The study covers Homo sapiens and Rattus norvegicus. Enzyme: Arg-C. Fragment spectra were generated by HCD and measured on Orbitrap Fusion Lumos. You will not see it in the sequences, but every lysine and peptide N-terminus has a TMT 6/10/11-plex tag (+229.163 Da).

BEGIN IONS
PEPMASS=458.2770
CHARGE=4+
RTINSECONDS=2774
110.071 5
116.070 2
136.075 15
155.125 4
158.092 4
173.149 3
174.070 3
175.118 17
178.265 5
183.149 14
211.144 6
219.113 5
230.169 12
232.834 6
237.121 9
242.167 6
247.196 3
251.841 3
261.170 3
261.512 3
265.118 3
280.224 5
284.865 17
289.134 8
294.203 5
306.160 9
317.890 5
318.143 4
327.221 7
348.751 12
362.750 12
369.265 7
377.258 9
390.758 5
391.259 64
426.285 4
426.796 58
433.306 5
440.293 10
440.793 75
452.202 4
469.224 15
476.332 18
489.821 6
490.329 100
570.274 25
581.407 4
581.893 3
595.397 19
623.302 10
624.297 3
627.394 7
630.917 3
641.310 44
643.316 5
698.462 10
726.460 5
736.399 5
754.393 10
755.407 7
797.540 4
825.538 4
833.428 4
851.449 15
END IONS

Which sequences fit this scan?
KHGVVPLATYMR
Estimated probability: 99%

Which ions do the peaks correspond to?
175.118 y1, 306.160 y2, 469.224 y3, 570.274 y4, 641.310 y5, 754.393 y6, 851.449 y7, 362.750 b2(2+), 242.167 b2(3+), 391.259 b3(2+), 440.793 b4(2+), 490.329 b5(2+), 327.221 b5(3+), 595.397 b7(2+), 630.917 b8(2+), 158.092 y1-17, 289.134 y2-17, 452.202 y3-17, 623.302 y5-18, 833.428 y7-18, 183.149 int. PL-28, 211.144 int. PL, 265.118 int. TY, 110.071 immonium H, 136.075 immonium Y, 230.169 tag ion

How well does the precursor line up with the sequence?
Expected m/z 458.2761; deviation +2.0 ppm.

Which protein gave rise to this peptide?
Large ribosomal subunit protein eL21 (RPL21, P46778, Homo sapiens), residues 21 to 32 (shared; other genes: 10).

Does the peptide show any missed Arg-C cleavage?
No missed sites.